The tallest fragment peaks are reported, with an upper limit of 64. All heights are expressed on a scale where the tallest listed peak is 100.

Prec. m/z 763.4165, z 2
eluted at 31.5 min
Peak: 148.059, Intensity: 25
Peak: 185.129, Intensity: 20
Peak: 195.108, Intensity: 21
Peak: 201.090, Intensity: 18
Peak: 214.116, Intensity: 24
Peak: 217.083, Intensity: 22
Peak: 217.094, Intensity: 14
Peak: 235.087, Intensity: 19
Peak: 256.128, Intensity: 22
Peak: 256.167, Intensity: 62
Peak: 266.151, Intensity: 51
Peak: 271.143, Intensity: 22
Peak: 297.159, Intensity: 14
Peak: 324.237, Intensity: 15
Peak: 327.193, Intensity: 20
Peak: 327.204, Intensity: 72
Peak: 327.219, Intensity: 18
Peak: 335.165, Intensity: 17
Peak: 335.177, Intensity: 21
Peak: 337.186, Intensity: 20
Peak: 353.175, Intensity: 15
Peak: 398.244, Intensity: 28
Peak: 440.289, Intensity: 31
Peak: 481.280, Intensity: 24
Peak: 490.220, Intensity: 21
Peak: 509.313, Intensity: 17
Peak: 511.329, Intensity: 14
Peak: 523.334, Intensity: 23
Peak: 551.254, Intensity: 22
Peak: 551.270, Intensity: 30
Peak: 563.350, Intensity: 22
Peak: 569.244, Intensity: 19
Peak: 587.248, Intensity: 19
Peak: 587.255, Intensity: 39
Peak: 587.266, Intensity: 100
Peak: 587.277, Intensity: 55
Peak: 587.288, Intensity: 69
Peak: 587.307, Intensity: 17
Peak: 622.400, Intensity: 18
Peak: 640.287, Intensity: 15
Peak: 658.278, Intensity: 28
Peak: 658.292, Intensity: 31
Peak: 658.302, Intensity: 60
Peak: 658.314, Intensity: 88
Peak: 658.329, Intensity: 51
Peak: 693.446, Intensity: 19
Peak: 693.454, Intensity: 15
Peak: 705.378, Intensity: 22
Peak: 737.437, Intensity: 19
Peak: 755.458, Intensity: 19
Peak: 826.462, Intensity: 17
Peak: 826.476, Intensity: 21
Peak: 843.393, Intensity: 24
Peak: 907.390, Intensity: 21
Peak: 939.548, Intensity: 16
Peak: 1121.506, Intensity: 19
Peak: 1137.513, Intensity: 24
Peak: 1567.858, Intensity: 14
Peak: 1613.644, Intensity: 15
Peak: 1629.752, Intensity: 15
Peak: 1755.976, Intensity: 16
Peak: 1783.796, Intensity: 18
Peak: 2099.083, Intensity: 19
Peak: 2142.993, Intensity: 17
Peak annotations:
y1: 148.059
b3: 214.116
y2-H2O: 217.083
y2: 235.087
internal PAS: 256.128
internal AAL: 256.167
internal PPA: 266.151
b4: 327.204
internal PPAS: 353.175
b5: 398.244
y5: 490.220
b6: 511.329
y6-H2O: 569.244
y6: 587.266
b8-H2O: 693.446
b9: 826.462
b10: 939.548
Ranked matches:
1. AAALALTVDLPPASSE (very strong, 99%)
Formula: C67H112N16O24
Error: +9.8 ppm
Share of listed intensity explained: 32%
Bond coverage: 9 of 15
From protein: Tumor necrosis factor ligand superfamily member 9 (TNFSF9, P41273)
Location: 176-191
Protein's organism: Homo sapiens

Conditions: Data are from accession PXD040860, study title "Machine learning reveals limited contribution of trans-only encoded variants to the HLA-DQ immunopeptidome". The sample was sourced from Homo sapiens. Conditions of this sample: run type: fraction series; strain: IHW09060; material: HLA-homozygous B lymphoblastoid cells; medium: RPMI with 15% fetal bovine serum and sodium pyruvate; extract: HLA-DQ-bound peptides (SPVL3 antibody affinity eluate); fraction: RP-HPLC fraction 23. No protease digestion was performed before the peptides were measured. The mass spectrometer was TripleTOF 5600.